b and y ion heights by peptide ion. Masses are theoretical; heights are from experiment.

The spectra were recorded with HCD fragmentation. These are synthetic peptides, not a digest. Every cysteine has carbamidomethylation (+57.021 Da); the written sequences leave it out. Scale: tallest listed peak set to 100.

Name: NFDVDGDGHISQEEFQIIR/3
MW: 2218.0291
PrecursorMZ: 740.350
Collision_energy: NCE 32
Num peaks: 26
175.1190 23 y(1)
262.1186 54 b(2)
288.2030 11 y(2)
377.1456 34 b(3)
401.2871 11 y(3)
476.2140 2 b(4)
479.1885 1 b(9)++
529.3456 13 y(4)
676.4141 21 y(5)
700.3701 14 y(11)++
728.8808 15 y(12)++
786.3943 4 y(13)++
805.4567 16 y(6)
814.9050 29 y(14)++
872.4185 42 y(15)++
921.9527 26 y(16)++
934.4993 20 y(7)
979.4661 53 y(17)++
1053.0004 3 y(18)++
1062.5579 18 y(8)
1149.5898 100 y(9)
1262.6740 37 y(10)
1399.7328 3 y(11)
1456.7543 4 y(12)
1571.7812 1 y(13)
1628.8027 2 y(14)

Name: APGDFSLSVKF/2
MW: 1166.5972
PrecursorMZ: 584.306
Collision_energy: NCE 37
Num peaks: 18
166.0863 18 y(1)
169.0972 32 b(2)
226.1186 8 b(3)
294.1812 100 y(2)
341.1456 24 b(4)
393.2496 13 y(3)
480.2816 29 y(4)
488.2140 9 b(5)
548.7873 27 y(10)++
575.2460 8 b(6)
593.3657 11 y(5)
680.3978 21 y(6)
688.3301 12 b(7)
827.4662 19 y(7)
874.4305 3 b(9)
942.4931 12 y(8)
999.5146 59 y(9)
1096.5674 6 y(10)

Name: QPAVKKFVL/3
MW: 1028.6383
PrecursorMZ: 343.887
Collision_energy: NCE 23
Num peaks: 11
132.1019 100 y(1)
231.1703 11 y(2)
317.7180 18 y(5)++
367.2522 31 y(6)++
400.2449 3 b(7)++
402.7707 54 y(7)++
449.7791 31 b(8)++
451.2971 39 y(8)++
506.3337 23 y(4)
634.4286 34 y(5)
804.5342 4 y(7)